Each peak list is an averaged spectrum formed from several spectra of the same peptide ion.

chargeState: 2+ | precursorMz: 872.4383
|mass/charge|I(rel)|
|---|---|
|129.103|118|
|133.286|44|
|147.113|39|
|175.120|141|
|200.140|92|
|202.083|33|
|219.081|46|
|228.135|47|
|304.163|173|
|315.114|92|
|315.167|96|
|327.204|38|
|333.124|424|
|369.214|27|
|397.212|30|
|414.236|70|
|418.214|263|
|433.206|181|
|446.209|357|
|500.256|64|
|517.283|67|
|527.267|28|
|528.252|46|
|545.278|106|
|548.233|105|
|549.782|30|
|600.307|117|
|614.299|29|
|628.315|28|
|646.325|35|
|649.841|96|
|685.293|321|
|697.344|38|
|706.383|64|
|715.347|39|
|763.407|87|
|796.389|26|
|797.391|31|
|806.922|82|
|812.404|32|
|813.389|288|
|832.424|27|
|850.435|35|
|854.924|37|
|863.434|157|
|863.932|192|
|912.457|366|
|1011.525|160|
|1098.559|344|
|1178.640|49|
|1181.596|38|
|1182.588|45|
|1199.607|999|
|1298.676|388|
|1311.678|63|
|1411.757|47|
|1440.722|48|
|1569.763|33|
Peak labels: 175.120 -> y1 +R, 304.163 -> y2 +E, 433.206 -> y3 +E, 548.233 -> y4 +D, 685.293 -> y5 +H, 813.389 -> y6 +K, 912.457 -> y7 +V, 1011.525 -> y8 +V, 1098.559 -> y9 +S, 549.782 -> y9(2+), 1199.607 -> y10 +T, 600.307 -> y10(2+), 1298.676 -> y11 +V, 649.841 -> y11(2+), 1411.757 -> y12 +L, 706.383 -> y12(2+), 763.407 -> y13(2+) +N, 806.922 -> y14(2+) +S, 219.081 -> b2 +MS, 333.124 -> b3 +N, 446.209 -> b4 +L, 545.278 -> b5 +V, 646.325 -> b6 +T, 832.424 -> b8 +SV, 1311.678 -> b12, 1440.722 -> b13 +E, 1569.763 -> b14 +E, 1181.596 -> y10-H2O, 1182.588 -> y10-NH3, 315.114 -> b3-H2O, 527.267 -> b5-H2O, 528.252 -> b5-NH3, 628.315 -> b6-H2O, 715.347 -> b7-H2O, 1178.640 -> b11-H2O, 418.214 -> a4, 517.283 -> a5, 863.434 -> p-H2O(2+), 863.932 -> p-NH3(2+), 200.140 -> internal NL-CO, 202.083 -> internal SN, 228.135 -> internal NL, 315.167 -> internal SNL, 327.204 -> internal NLV, 414.236 -> internal SNLV
Proposed peptides:
  MSNLVTSVVKHDEER 0.99
Molecular formula: C72H122N22O26S
Backbone bonds with an ion: 14 of 14
Protein: 30S ribosome-binding factor (rbfA, P0A7G2)
Protein's organism: Escherichia coli
Stretches of unproven order: none

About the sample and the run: The sample was prepared from Escherichia coli. Fragmentation type: HCD.